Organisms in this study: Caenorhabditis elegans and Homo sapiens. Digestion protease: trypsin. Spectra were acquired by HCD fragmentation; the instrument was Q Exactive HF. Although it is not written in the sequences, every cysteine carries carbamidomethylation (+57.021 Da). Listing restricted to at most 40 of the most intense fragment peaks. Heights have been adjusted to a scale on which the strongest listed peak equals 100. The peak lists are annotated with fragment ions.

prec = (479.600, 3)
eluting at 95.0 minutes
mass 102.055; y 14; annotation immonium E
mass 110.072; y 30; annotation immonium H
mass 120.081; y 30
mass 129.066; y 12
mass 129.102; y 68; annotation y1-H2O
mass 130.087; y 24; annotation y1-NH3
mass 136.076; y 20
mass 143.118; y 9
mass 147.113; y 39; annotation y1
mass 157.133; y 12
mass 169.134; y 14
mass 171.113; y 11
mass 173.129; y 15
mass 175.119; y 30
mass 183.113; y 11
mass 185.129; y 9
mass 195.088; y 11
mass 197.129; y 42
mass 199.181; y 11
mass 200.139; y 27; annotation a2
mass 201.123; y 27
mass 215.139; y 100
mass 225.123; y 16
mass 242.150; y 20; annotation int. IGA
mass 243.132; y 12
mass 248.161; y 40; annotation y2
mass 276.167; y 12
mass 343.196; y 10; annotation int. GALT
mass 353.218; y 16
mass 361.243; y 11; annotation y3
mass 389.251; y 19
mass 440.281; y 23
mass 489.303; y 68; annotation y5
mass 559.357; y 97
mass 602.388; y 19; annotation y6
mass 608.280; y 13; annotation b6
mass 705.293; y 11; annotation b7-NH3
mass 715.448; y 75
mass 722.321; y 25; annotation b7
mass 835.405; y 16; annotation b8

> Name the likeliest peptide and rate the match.
1) NLGHGENLIGALTK, probability 99%

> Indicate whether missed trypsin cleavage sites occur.
The peptide contains none.

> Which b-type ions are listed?
b6, b7 and b8.

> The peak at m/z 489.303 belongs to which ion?
mz=489.303; ion=y5; description=the last 5 residues (GALTK), charge 1+

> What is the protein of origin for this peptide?
CAAX prenyl protease 1 homolog (fce-1, Q9XVE5, Caenorhabditis elegans), residues 389 to 402.